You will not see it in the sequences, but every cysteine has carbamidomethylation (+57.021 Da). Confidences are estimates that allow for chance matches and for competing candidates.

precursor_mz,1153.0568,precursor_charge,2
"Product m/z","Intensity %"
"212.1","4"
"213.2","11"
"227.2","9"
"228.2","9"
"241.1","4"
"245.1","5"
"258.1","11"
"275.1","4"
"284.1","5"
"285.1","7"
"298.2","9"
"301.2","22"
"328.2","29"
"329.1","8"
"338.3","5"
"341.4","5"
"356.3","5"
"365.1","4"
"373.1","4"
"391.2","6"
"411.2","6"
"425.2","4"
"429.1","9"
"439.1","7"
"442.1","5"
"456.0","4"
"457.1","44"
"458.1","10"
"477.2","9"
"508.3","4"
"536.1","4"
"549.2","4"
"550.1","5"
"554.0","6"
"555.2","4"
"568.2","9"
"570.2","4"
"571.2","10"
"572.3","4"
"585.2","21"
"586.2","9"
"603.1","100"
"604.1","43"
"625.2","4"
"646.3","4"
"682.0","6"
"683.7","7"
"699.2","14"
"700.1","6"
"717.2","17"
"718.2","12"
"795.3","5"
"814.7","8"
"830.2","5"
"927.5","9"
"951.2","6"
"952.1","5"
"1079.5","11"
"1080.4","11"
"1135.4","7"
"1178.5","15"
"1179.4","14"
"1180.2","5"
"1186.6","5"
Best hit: INGVWEDHQVLAILNPDDEQ
Estimated probability: 99%
Modified residues: none | Molecular formula: C101H153N27O35 | Bonds covered: 9 of 19 | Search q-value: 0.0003 | Protein match: Probable N-acetyltransferase YjcK (yjcK, O31633) | Observed mass: 2304.099 Da | Order not shown by the fragments: I1-G3, V4-W5, D7-Q9, L11-I13, P16-D17, D18-Q20
Peaks accounted for: 258.1 = y2-H2O | 285.1 = b3 | 356.3 = a4 | 373.1 = y3-H2O | 391.2 = y3 | 570.2 = b5 | 585.2 = y5-H2O | 586.2 = y5-H2O 13C | 603.1 = y5 | 604.1 = y5 13C | 699.2 = b6 | 700.1 = b6 13C | 717.2 = y6 | 830.2 = y7 | 1079.5 = b9 | 1178.5 = b10 | 1179.4 = b10 13C

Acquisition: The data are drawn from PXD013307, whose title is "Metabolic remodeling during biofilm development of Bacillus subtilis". The specimen is from Bacillus subtilis subsp. subtilis NCIB 3610 = ATCC 6051 = DSM 10. Sample conditions: strain: NCIB 3610; material: pellicle biofilm cells; time: 28 h. The proteins were cleaved with trypsin. Peptide fragmentation: HCD. MS2 resolution: low (0.5 m/z tolerance).